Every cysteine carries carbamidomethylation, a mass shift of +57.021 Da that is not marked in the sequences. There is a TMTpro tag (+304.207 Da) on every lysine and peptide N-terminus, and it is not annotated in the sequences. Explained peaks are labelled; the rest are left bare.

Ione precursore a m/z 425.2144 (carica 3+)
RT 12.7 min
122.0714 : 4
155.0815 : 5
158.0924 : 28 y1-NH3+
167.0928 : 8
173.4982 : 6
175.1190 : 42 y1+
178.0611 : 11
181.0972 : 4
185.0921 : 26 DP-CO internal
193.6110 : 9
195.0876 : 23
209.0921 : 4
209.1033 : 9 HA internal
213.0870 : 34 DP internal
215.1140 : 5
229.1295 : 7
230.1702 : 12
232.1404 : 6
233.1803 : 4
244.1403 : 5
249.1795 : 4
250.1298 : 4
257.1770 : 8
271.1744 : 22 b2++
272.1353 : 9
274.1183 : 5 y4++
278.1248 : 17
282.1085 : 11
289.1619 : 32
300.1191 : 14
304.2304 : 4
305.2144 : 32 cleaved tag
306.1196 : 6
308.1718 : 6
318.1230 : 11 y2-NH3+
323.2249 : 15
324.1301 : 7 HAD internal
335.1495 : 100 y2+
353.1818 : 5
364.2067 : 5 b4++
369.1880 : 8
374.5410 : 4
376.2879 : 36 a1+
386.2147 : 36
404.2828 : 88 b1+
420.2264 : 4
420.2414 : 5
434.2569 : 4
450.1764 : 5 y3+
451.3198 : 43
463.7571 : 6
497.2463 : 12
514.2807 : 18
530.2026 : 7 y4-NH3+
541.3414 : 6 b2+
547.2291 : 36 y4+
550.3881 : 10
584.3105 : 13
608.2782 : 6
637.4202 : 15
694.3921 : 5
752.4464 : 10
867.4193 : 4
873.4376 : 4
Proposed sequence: VHADPDCR - 99%
Elemental formula: C46[13C]7H85N15[15N]2O17S
Matched intensity: 53%
Bond coverage: 6 of 7
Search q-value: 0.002
Precursor neutral mass: 1272.621 Da
Order taken from the database: A3-D4

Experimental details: This sample is of Rattus norvegicus origin. Conditions of this sample: material: whole brain. Proteolysis: trypsin. The instrument was Orbitrap Fusion, and the fragmentation method was HCD.